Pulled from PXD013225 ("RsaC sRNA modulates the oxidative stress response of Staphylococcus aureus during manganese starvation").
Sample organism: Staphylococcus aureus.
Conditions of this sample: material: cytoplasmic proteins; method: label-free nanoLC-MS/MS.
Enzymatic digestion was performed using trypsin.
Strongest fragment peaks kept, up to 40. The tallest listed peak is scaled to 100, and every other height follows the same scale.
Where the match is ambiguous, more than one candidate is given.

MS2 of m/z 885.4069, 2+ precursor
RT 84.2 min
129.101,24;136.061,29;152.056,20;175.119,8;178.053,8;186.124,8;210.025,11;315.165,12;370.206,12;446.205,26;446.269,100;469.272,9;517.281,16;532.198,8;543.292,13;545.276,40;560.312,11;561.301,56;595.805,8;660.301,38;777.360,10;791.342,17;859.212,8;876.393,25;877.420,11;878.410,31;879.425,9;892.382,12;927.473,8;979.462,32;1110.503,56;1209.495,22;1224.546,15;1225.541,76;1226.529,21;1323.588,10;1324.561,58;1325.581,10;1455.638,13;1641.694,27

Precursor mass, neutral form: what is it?
Applying (m/z − 1.00728) × 2 yields 1768.799 Da.

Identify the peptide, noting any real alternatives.
KGEMVDMTTTDN[Deamidated]GLTR
Match confidence: firm, 98%

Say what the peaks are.
ion	m/z
y1	175.119
b2	186.124
b3	315.165
b4	446.205
y4	446.269
a5	517.281
y5-H2O	543.292
b5	545.276
y5	561.301
b6	660.301
y7	777.360
b7	791.342
precursor-H2O 2+	876.393
y8	878.410
b8	892.382
y9	979.462
y10	1110.503
b11	1209.495
y11	1225.541
b12	1324.561
y13	1455.638
y15	1641.694

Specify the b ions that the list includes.
b2, b3, b4, b5, b6, b7, b8, b11 and b12.

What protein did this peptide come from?
Large ribosomal subunit assembly factor BipA (typA, A0A6A9GV69), residues 426 to 441 (not unique: other genes encoding it, 3).

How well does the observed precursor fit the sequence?
The calculated value is m/z 885.4059, and the resulting error is +1.2 ppm.